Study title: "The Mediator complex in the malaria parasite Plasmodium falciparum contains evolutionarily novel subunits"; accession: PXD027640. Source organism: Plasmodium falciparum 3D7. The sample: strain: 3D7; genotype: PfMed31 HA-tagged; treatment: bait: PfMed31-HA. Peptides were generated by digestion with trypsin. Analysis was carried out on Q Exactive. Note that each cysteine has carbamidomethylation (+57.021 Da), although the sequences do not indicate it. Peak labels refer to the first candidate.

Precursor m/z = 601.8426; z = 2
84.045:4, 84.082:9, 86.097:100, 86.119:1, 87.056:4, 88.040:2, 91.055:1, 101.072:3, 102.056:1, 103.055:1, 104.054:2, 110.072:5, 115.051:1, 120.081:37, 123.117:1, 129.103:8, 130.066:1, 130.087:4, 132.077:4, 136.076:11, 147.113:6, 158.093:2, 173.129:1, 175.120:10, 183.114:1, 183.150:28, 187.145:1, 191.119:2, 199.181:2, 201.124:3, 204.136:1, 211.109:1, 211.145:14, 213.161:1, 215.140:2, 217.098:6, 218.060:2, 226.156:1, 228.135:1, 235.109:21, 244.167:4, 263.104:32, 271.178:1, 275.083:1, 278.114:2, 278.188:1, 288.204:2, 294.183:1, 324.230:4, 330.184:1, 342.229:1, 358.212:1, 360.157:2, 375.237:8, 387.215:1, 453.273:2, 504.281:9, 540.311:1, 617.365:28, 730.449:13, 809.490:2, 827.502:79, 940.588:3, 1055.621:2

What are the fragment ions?
175.120,y1 +R
288.204,y2 +L
375.237,y3 +S
504.281,y4 +E
617.365,y5 +L
730.449,y6 +I
827.502,y7 +P
940.588,y8 +I
1055.621,y9 +D
263.104,b2 +FD
158.093,y1-17
271.178,y2-17
358.212,y3-17
809.490,y7-18
235.109,a2
173.129,internal SL-28
183.114,internal SL-18
183.150,internal IP-28
201.124,internal SL
211.145,internal IP
324.230,internal IPI
453.273,internal PILE
84.045,E-18 immonium
86.097,L/I immonium
88.040,D immonium
102.056,E immonium
120.081,F immonium

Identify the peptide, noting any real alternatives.
FDIPILESLR (confidence 99%)